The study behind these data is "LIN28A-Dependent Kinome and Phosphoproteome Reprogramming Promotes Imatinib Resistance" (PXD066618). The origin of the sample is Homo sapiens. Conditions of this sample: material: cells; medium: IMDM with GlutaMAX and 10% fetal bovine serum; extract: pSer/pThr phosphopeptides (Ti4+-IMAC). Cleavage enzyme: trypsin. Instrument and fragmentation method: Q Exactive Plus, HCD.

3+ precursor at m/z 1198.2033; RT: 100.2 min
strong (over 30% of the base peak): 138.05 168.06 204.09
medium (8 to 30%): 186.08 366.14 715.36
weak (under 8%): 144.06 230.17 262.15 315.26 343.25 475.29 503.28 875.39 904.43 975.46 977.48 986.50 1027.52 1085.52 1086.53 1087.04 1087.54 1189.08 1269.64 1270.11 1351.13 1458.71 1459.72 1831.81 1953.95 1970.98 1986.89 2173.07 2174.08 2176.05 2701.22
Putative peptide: not identified
Precursor neutral mass: 3591.588 Da